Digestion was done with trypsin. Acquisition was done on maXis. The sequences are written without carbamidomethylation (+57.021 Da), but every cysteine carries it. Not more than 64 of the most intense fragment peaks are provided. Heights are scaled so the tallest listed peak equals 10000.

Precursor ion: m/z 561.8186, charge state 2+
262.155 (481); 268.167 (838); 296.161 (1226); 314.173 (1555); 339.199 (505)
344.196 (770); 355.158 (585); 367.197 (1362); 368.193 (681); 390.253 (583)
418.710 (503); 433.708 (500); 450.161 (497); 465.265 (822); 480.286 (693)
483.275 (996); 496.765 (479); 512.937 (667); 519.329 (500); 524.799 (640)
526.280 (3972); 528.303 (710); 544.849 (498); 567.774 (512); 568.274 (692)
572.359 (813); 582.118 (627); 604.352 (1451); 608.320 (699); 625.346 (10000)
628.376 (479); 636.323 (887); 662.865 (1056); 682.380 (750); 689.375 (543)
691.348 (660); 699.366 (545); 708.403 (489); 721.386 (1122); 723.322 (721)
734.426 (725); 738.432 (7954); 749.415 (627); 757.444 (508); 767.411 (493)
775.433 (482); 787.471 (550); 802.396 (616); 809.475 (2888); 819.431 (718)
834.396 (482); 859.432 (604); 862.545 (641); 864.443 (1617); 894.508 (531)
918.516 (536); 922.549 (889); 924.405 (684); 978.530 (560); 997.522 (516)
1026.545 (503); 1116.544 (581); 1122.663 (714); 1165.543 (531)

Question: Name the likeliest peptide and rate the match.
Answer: EALAIVFFGR
Estimated confidence: 0.99

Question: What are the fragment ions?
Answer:
mz,ion
526.280,y(4)
625.346,y(5)
738.432,y(6)
809.475,y(7)
922.549,y(8)
314.173,b(3)
608.320,y(5)-NH3
296.161,b(3)-H2O
367.197,b(4)-H2O
480.286,b(5)-H2O

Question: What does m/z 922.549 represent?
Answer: Peak m/z 922.549 -> y(8): the last 8 residues (LAIVFFGR), charge 1+.